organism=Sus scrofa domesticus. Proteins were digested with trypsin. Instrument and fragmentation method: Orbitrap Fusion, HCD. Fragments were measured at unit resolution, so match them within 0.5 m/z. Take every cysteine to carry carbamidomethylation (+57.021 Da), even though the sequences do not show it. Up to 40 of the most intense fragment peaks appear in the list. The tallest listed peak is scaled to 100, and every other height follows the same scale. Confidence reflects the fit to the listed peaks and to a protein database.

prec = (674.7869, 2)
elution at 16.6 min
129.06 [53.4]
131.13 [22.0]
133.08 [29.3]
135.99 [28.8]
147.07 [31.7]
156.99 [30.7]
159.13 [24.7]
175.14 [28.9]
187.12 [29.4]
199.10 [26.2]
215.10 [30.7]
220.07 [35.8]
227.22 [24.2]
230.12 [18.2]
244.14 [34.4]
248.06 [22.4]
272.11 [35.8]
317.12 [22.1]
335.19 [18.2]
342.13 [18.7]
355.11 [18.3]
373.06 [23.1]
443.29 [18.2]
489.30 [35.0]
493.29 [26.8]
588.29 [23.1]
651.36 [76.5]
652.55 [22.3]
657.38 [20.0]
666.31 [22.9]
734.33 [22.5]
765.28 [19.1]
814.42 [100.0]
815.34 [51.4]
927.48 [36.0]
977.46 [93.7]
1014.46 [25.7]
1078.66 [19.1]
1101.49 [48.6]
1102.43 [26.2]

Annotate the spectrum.
* 133.08 = a1+
* 135.99 = Y immonium
* 175.14 = y1+
* 215.10 = y2-NH3+
* 220.07 = a2+
* 230.12 = b2-H2O+
* 248.06 = b2+
* 317.12 = b3-H2O+
* 335.19 = b3+
* 493.29 = y4+
* 651.36 = y6+
* 652.55 = y6+ isotope
* 814.42 = y7+
* 815.34 = y7+ isotope
* 927.48 = y8+
* 1014.46 = y9+
* 1101.49 = y10+
* 1102.43 = y10+ isotope

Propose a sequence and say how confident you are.
CSSSLYSATCGR [confident]

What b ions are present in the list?
b2 and b3.

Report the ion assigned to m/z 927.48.
m/z 927.48 corresponds to y8+, i.e. the last 8 residues (LYSATCGR), charge 1+.